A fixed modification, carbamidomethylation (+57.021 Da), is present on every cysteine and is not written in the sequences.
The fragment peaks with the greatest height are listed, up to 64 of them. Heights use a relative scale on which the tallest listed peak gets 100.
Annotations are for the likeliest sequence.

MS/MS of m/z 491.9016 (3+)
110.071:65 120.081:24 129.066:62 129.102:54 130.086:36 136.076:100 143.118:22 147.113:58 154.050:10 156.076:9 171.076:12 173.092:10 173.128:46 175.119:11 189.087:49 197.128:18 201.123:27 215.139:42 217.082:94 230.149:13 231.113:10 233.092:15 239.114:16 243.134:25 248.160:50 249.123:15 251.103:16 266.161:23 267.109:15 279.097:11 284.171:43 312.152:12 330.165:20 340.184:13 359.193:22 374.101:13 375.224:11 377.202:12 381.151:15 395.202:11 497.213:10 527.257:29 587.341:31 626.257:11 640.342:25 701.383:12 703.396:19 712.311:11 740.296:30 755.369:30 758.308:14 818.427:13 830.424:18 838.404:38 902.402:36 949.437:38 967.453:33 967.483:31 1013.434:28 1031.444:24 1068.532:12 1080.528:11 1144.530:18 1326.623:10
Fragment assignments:
Imm-H	110.071
y1	147.113
y1-H2O	129.102
a2	173.128
y2	284.171
y7-CH4SO	838.404
y1-NH3	130.086
y7	902.402
y8-CH4SO	967.453
y6	755.369
y4	527.257
y8-H2O	1013.434
b2	201.123
y5	640.342
y8	1031.444
y2-H2O	266.161
b3	330.165
y9	1144.530
int(NEH)	381.151
b3-H2O	312.152
y3-H2O	395.202
y9-CH4SO	1080.528
Rank 1: ISELEM[+15.9949]DLNEHK
Assignment confidence: 99%
Mods: oxidation on M6; Formula: C61H100N16O24S; Calculated monoisotopic mass: 1472.6817 Da; Explained intensity: 41%; Cleavages seen: 9 of 11; From protein: Prefoldin subunit 2 (LOC126912952, A0A2H1VM24); Organism: Spodoptera frugiperda; Stretches of unproven order: I1-S2, N9-E10

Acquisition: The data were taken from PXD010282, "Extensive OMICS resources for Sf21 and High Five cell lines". The study's record names Spodoptera frugiperda and Trichoplusia ni. Recorded for this sample: strain: Sf21; material: cells; extract: tryptic peptides, high pH reversed-phase prefractionated; method: MaxQuant Andromeda peak list, HCD FTMS. Digestion protease: trypsin. These are deconvoluted peaks, so an ion of higher charge, the precursor included, can appear at its 1+ m/z.